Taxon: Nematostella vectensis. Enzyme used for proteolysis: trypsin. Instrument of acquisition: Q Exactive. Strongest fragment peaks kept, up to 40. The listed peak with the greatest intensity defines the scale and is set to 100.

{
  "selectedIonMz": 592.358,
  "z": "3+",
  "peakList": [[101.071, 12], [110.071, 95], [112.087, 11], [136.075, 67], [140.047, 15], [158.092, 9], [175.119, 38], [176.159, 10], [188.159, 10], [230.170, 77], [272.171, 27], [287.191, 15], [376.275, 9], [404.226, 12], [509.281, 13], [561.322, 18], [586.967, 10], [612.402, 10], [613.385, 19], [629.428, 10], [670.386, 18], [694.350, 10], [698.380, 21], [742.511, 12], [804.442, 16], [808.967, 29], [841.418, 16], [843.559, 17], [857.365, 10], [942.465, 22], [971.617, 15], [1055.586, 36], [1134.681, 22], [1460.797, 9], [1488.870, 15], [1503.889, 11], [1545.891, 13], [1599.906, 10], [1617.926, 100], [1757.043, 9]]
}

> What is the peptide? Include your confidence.
(+229.16)-GPSGIYQTIK(+229.16)PR
Estimated probability: 99%

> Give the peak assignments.
immonium Q	101.07
immonium R-NH3	112.09
immonium Y	136.08
y1-NH3	158.09
y1	175.12
tag ion	230.17
y2	272.17
b1	287.19
y3-NH3	612.40
y3	629.43
y4	742.51
b6	804.44
y5	843.56
y6	971.62
y7	1134.68
y11	1488.87
b10	1503.89

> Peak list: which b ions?
b1, b6 and b10.

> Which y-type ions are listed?
y1, y2, y3, y4, y5, y6, y7 and y11.

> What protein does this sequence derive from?
MRH domain-containing protein (NEMVEDRAFT_v1g244980, A7SFU0), residues 338 to 349.

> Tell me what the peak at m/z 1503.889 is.
Peak m/z 1503.889 -> b10: the first 10 residues (GPSGIYQTIK), charge 1+.